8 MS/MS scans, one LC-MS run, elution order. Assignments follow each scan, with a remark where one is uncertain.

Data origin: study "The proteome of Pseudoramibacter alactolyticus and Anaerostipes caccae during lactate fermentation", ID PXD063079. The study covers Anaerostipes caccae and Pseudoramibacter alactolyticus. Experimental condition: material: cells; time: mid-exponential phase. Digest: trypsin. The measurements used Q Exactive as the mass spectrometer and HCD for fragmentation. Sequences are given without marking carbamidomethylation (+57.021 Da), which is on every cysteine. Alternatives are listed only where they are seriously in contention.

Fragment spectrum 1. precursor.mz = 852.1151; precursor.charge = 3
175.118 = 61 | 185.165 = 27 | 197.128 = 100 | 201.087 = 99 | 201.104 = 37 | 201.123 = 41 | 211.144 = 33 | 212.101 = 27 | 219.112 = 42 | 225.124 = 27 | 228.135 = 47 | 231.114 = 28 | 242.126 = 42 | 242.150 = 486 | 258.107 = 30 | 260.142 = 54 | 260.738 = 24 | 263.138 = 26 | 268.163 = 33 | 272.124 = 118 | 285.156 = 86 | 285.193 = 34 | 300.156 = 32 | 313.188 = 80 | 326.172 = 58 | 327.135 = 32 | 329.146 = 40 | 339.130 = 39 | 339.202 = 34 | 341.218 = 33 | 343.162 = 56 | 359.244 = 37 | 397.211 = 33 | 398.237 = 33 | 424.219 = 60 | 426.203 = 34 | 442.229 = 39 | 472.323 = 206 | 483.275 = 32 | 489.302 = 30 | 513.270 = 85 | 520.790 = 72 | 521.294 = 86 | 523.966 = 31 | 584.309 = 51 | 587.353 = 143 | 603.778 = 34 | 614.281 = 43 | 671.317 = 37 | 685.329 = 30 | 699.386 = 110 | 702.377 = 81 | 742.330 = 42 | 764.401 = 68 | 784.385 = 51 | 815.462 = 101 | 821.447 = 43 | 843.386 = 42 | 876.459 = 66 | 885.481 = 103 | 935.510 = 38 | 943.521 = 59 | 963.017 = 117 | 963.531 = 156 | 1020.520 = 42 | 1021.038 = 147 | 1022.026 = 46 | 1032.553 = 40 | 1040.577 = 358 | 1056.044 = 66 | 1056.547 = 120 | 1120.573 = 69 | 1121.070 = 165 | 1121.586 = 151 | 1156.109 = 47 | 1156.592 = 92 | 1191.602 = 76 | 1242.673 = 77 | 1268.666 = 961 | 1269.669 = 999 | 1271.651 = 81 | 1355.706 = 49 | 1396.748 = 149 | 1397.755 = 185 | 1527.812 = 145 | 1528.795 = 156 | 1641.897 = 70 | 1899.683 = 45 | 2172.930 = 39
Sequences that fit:
* GLAAEADGVQLMKPMPQLDDLLAR picked at isotope +2	almost certain
Elemental formula: C110H186N30O35S2
Cleavages seen: 18 of 23
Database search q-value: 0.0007
Protein's organism: Pseudoramibacter alactolyticus
Order not shown by the fragments: G1-L2, G8-V9, Q10-L11, P14-M15, L22-A23
Peak labels: {"175.118": "y1", "359.244": "y3", "472.323": "y4", "587.353": "y5", "702.377": "y6", "815.462": "y7", "943.521": "y8", "1040.577": "y9", "520.790": "y9^2", "1268.666": "y11", "1396.748": "y12", "1527.812": "y13", "764.401": "y13^2", "963.017": "y17^2", "1020.520": "y18^2", "1056.044": "y19^2", "1120.573": "y20^2", "1156.109": "y21^2", "1191.602": "y22^2", "242.150": "b3", "313.188": "b4", "442.229": "b5", "513.270": "b6", "784.385": "b9", "876.459": "y15-NH3^2", "424.219": "b5-H2O", "285.193": "a4", "201.087": "AE internal", "228.135": "VQ internal", "260.142": "MK internal", "272.124": "AAE internal", "285.156": "GVQ internal", "339.202": "PQL internal", "341.218": "VQL internal", "343.162": "AAEA internal", "398.237": "GVQL internal", "521.294": "y9^2+i", "1056.547": "y19^2+i", "1121.070": "y20^2+i", "1269.669": "y11+i", "1397.755": "y12+i"}

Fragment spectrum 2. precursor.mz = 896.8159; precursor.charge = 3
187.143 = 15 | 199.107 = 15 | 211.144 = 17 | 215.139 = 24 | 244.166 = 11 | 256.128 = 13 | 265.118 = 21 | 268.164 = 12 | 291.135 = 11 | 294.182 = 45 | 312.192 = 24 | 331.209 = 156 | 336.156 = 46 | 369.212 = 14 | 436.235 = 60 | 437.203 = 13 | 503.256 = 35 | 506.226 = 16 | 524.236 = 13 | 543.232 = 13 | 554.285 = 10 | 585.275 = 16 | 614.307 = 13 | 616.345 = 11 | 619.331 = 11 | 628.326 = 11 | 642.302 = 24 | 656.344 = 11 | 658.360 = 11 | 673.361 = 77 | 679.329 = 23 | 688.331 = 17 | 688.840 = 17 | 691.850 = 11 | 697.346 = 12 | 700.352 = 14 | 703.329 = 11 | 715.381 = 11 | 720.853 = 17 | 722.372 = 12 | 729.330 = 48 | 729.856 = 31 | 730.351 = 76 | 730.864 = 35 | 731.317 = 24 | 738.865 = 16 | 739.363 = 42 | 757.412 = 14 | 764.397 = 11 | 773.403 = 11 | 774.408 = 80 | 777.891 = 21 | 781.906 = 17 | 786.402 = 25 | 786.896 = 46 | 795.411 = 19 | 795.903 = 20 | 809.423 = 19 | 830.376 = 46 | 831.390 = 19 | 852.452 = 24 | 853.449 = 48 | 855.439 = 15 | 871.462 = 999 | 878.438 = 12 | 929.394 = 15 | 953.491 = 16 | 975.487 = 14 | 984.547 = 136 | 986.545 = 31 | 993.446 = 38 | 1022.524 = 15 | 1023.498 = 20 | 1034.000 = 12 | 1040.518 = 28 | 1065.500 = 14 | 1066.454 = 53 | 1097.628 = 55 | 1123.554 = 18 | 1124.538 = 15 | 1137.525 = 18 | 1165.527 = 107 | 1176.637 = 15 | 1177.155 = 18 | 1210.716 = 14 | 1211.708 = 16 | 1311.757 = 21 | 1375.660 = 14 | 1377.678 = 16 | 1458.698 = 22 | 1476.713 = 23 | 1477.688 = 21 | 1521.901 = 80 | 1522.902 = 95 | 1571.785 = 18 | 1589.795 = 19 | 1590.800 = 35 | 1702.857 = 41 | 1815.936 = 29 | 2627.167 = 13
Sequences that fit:
* TAYTSGGQYHVPLTLLIPTGLGDGVR picked at isotope +2	almost certain
Elemental formula: C121H192N32O37
Cleavages seen: 16 of 25
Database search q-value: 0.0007
Protein's organism: Pseudoramibacter alactolyticus
Order not shown by the fragments: T1-Y3, G6-Y9, P12-L13, G22-D23, G24-R26
Peak labels: {"331.209": "y3", "503.256": "y5", "616.345": "y6", "673.361": "y7", "774.408": "y8", "871.462": "y9", "436.235": "y9^2", "984.547": "y10", "1097.628": "y11", "1210.716": "y12", "1311.757": "y13", "1521.901": "y15", "336.156": "b3", "437.203": "b4", "524.236": "b5", "929.394": "b9", "1066.454": "b10", "1165.527": "b11", "1375.660": "b13", "688.331": "b13^2", "1476.713": "b14", "738.865": "b14^2", "1589.795": "b15", "795.411": "b15^2", "1702.857": "b16", "656.344": "y7-NH3", "853.449": "y9-H2O", "506.226": "b5-H2O", "679.329": "b13-H2O^2", "1458.698": "b14-H2O", "729.856": "b14-H2O^2", "730.351": "b14-NH3^2", "1571.785": "b15-H2O", "786.402": "b15-H2O^2", "786.896": "b15-NH3^2", "1137.525": "a11", "187.143": "LT-CO internal", "199.107": "PT internal", "211.144": "PL internal", "215.139": "LT internal", "256.128": "PTG internal", "265.118": "YT internal", "294.182": "PLT-H2O internal", "312.192": "PLT internal", "369.212": "IPTG internal", "739.363": "b14^2+i", "1522.902": "y15+i", "1590.800": "b15+i"}

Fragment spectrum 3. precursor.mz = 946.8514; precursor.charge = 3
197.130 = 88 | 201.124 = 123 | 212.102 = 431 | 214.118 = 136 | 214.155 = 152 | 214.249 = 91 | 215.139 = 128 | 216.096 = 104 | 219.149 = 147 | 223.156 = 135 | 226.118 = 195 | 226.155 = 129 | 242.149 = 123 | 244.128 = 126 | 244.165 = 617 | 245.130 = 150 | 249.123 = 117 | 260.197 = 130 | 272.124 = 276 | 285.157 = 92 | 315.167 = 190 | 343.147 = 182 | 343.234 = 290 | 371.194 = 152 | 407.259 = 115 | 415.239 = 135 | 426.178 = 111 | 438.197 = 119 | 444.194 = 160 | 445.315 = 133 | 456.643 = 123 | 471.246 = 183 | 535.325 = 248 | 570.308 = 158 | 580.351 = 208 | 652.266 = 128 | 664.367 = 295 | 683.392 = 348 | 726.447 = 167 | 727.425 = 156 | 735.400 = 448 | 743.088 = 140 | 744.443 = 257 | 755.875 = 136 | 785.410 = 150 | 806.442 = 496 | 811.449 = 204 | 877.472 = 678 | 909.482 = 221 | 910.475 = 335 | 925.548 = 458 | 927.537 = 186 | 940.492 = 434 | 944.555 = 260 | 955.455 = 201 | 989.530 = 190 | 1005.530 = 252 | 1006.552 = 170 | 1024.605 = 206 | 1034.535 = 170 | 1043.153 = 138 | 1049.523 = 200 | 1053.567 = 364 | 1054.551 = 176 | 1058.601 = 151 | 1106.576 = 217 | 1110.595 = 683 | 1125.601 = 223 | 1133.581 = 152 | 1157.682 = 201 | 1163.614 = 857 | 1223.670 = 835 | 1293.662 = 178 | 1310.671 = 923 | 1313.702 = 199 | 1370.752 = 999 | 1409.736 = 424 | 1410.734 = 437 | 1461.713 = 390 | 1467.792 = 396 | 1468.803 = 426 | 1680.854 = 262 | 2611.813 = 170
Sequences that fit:
* HIGYVIQEIGLFPNMTVAQNVAVVPK picked at isotope +1	highly likely
* HIGYVIQEIGLFPN[Deamidated]MTVAQNVAVVPK	less likely
Elemental formula: C131H209N33O35S
Cleavages seen: 14 of 25
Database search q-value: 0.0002
Protein's organism: Pseudoramibacter alactolyticus
Order not shown by the fragments: H1-V5, N14-T16, A18-Q19, N20-V23, P25-K26
Peak labels, assuming the first: {"244.165": "y2", "343.234": "y3", "726.447": "y7", "925.548": "y9", "1024.605": "y10", "570.308": "b5", "683.392": "b6", "811.449": "b7", "940.492": "b8", "1053.567": "b9", "1110.595": "b10", "1223.670": "b11", "1370.752": "b12", "1467.792": "b13", "226.155": "y2-H2O", "1005.530": "y19-NH3^2", "1125.601": "y21-H2O^2", "223.156": "a2", "285.157": "NVA internal", "371.194": "IQE internal", "444.194": "PNMT internal", "1468.803": "b13+i"}

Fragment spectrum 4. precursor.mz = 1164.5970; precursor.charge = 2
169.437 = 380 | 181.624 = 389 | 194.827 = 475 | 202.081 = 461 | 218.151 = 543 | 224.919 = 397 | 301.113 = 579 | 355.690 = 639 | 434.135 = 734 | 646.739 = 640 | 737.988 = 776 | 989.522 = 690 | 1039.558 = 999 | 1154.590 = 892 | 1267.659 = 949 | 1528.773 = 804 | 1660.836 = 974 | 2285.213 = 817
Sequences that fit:
* SLDGQLDAFLLDHTAQALEAAK picked at isotope +1	about even
Peak labels: {"218.151": "y2", "1039.558": "y10", "1154.590": "y11", "1267.659": "y12", "301.113": "DGQ internal"}

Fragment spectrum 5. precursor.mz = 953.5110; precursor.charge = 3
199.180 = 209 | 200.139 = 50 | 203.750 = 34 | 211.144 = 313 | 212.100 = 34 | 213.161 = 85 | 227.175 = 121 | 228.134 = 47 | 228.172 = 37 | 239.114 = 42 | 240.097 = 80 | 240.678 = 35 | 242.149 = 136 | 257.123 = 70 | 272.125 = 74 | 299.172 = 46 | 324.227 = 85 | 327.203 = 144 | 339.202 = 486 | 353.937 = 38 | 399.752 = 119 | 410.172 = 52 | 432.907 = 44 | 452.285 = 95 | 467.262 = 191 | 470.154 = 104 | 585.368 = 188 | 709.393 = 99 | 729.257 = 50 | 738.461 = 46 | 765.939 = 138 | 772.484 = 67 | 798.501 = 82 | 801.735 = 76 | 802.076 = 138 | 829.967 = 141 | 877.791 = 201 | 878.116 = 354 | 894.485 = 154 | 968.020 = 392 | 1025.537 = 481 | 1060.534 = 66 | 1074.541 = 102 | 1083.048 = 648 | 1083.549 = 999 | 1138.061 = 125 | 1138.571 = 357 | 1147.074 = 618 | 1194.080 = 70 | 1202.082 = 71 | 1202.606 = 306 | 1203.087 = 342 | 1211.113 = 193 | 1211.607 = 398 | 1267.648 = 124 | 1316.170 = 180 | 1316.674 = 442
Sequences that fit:
* ILPLQQN[Deamidated]DFEQLFETLEGRPVTIR picked at isotope +1	highly likely
Elemental formula: C129H205N33O40
Cleavages seen: 13 of 23
Protein's organism: Pseudoramibacter alactolyticus
Order not shown by the fragments: F13-E17, G18-R19, P20-R24
Peak labels: {"585.368": "y5", "798.501": "y7", "399.752": "y7^2", "709.393": "y12^2", "765.939": "y13^2", "829.967": "y14^2", "894.485": "y15^2", "968.020": "y16^2", "1025.537": "y17^2", "1083.048": "y18^2", "1147.074": "y19^2", "1211.113": "y20^2", "1267.648": "y21^2", "1316.170": "y22^2", "877.791": "y22^3", "227.175": "b2", "324.227": "b3", "1074.541": "y18-NH3^2", "1138.061": "y19-H2O^2", "1138.571": "y19-NH3^2", "1202.082": "y20-H2O^2", "1202.606": "y20-NH3^2", "199.180": "a2", "211.144": "LP internal", "242.149": "LQ internal", "257.123": "QQ internal", "339.202": "PLQ internal", "452.285": "LPLQ internal", "467.262": "PLQQ internal", "1083.549": "y18^2+i", "1211.607": "y20^2+i", "1316.674": "y22^2+i"}

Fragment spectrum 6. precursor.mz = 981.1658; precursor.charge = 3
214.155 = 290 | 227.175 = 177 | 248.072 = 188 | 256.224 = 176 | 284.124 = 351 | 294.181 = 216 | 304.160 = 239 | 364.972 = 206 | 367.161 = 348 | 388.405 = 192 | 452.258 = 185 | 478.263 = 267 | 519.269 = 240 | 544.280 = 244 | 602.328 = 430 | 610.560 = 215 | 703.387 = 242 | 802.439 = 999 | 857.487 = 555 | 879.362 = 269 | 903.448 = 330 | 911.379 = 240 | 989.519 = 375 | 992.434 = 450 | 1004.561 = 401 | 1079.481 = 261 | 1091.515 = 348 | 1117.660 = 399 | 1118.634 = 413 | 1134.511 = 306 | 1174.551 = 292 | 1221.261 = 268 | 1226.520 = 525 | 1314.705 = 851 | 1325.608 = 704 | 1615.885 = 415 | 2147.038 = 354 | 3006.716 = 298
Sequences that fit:
* HFCFTGEIYAVPEGTIIFPFEPIVR picked at isotope +2	highly likely
Elemental formula: C141H203N31O36S
Cleavages seen: 7 of 24
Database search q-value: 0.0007
Protein's organism: Pseudoramibacter alactolyticus
Order not shown by the fragments: H1-E7, Y9-A10, P12-I16, P19-R25
Peak labels: {"857.487": "y7", "1004.561": "y8", "1117.660": "y9", "879.362": "b7", "992.434": "b8", "1226.520": "b10", "1325.608": "b11", "284.124": "PEG internal"}

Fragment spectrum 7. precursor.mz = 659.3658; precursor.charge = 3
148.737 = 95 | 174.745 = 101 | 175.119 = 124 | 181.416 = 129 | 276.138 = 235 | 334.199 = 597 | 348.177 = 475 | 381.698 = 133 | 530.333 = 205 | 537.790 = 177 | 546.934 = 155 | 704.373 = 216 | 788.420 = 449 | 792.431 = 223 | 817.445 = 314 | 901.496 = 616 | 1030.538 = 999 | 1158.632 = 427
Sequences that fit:
* M[Oxidation]KVTDLLKELEELIER picked at isotope +1	almost certain
Elemental formula: C86H151N21O29S
Cleavages seen: 8 of 15
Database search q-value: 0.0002
Protein's organism: Pseudoramibacter alactolyticus
Order not shown by the fragments: M1-K2, V3-L6, L13-E15
Peak labels: {"175.119": "y1", "530.333": "y4", "788.420": "y6", "901.496": "y7", "1030.538": "y8", "1158.632": "y9", "276.138": "b2", "704.373": "b6", "817.445": "b7", "537.790": "b9^2", "792.431": "y13-NH3^2"}

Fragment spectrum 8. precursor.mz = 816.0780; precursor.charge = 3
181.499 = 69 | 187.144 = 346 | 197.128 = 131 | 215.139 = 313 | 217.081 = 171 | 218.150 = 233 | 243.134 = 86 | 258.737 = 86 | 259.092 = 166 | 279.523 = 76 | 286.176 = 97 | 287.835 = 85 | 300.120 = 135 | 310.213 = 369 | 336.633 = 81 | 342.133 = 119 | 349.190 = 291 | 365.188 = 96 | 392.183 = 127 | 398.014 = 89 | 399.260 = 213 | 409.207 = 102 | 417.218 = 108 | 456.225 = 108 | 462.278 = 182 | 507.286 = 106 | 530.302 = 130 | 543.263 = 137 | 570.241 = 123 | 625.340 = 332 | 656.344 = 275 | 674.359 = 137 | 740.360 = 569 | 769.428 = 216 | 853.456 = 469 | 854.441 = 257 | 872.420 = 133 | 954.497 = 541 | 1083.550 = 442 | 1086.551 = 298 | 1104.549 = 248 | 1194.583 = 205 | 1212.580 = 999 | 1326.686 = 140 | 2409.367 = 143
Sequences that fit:
* ITIAM[Oxidation]GSITDTIEETIDYLMAK picked at isotope +1	almost certain
Elemental formula: C106H177N23O38S2
Cleavages seen: 11 of 21
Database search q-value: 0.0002
Protein's organism: Pseudoramibacter alactolyticus
Order not shown by the fragments: I1-T2, I3-A4, M5-I12, A21-K22
Peak labels: {"218.150": "y2", "349.190": "y3", "462.278": "y4", "625.340": "y5", "740.360": "y6", "853.456": "y7", "954.497": "y8", "1083.550": "y9", "1212.580": "y10", "215.139": "b2", "399.260": "b4", "1194.583": "y10-H2O", "197.128": "b2-H2O", "310.213": "b3-H2O", "187.144": "a2", "217.081": "TD internal", "243.134": "IE internal", "259.092": "EE internal", "286.176": "TIA internal", "392.183": "IDY internal"}